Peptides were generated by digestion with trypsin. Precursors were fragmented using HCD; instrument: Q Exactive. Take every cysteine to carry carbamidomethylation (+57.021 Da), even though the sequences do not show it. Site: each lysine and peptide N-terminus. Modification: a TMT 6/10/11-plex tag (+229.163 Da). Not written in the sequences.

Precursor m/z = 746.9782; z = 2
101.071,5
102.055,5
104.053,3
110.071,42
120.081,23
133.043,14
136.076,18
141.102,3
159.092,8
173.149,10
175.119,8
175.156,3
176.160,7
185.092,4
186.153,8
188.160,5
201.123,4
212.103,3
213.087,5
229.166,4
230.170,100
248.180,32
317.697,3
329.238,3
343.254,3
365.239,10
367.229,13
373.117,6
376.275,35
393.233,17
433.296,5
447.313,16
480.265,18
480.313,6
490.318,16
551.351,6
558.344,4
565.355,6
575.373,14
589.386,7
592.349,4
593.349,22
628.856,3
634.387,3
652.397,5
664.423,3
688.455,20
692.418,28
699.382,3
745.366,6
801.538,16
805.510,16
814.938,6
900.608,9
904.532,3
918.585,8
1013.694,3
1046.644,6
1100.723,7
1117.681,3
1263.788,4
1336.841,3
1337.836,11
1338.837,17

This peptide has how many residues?
The peptide has 9 residues.

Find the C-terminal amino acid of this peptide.
It is lysine (K).

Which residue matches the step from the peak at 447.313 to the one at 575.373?
Peak-to-peak difference 128.060; matches glutamine (Q), residue mass 128.059.

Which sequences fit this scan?
YSLVILQAK - 99%

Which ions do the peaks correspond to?
101.071 -> imm(Q), 136.076 -> imm(Y), 230.170 -> tag ion, 365.239 -> a1, 376.275 -> y1, 393.233 -> b1, 447.313 -> y2, 480.265 -> b2, 558.344 -> y3-NH3, 565.355 -> a3, 575.373 -> y3, 593.349 -> b3, 664.423 -> a4, 688.455 -> y4, 692.418 -> b4, 801.538 -> y5, 900.608 -> y6, 918.585 -> b6, 1013.694 -> y7, 1046.644 -> b7, 1100.723 -> y8, 1117.681 -> b8